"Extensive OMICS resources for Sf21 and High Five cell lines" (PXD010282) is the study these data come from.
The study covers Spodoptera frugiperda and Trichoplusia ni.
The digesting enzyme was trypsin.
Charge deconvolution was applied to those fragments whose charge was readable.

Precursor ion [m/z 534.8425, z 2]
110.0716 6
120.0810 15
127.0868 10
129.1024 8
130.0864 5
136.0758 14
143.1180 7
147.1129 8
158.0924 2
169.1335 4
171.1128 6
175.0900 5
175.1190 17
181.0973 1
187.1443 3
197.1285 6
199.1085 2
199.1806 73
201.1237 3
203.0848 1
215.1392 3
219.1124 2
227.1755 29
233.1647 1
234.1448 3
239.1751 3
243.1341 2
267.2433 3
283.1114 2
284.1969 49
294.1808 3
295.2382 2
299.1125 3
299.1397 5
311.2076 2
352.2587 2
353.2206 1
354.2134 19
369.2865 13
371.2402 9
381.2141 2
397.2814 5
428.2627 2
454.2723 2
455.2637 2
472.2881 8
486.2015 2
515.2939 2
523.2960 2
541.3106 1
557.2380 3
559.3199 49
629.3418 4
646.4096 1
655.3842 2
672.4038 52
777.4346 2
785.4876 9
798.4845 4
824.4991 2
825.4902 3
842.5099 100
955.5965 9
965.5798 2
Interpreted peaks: 175.1190 [y1 +R] | 371.2402 [y3 +PV] | 472.2881 [y4 +T] | 559.3199 [y5 +S] | 672.4038 [y6 +I] | 785.4876 [y7 +L] | 842.5099 [y8 +G] | 955.5965 [y9 +L] | 227.1755 [b2 +LL] | 284.1969 [b3 +G] | 397.2814 [b4 +L] | 158.0924 [y1-NH3] | 354.2134 [y3-NH3] | 454.2723 [y4-H2O] | 455.2637 [y4-NH3] | 541.3106 [y5-H2O] | 655.3842 [y6-NH3] | 824.4991 [y8-H2O] | 825.4902 [y8-NH3] | 199.1806 [a2] | 369.2865 [a4] | 143.1180 [LG-CO internal] | 169.1335 [PV-CO internal] | 171.1128 [LG internal] | 181.0973 [TP-H2O internal] | 197.1285 [PV internal] | 199.1085 [TP internal] | 201.1237 [IS internal]
Rank 1: LLGLISTPVR
Confidence: near certain
PTMs: none
Theoretical neutral mass: 1067.6703 Da
Precursor mass error: +0.2 ppm
Explained intensity: 78%
Bond coverage: 8 of 9
Residues whose order the peaks leave open: P8-V9